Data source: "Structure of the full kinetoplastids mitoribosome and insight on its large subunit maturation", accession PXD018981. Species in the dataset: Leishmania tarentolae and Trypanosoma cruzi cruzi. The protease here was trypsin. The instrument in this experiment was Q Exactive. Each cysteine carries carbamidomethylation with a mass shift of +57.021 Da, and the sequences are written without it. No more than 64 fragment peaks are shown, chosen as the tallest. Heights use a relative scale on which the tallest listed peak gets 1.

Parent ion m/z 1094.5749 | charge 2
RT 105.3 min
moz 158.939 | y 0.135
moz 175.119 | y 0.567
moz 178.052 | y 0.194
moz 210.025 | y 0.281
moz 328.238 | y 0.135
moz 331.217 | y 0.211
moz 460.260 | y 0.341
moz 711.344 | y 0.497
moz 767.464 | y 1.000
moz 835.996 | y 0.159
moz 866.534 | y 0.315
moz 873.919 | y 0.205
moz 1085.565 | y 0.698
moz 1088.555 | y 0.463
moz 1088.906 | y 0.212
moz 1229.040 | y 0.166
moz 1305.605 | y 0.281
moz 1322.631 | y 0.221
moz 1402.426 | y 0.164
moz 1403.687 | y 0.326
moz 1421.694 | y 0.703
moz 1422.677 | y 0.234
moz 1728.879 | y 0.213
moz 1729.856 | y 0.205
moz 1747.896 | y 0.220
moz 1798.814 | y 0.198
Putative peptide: KVTLPLDVPAPYTSMDERR
Posterior probability: 0.90
PTMs: none
Monoisotopic mass: 2187.1358 Da
Error: -0.2 ppm
Matched intensity: 67%
Cleavages seen: 6 of 18
Source protein: Uncharacterized protein (C3747_22g313, A0A2V2X822)
Organism: Trypanosoma cruzi
Measured neutral mass: 2187.135 Da
Peak assignments:
b7	767.464
y12	1421.694
precursor-H2O 2+	1085.565
y1	175.119
y12 2+	711.344
y3	460.260
y12-H2O	1403.687
b8	866.534
y11-NH3	1305.605
y11	1322.631
b16	1728.879
y2	331.217
y15 2+	873.919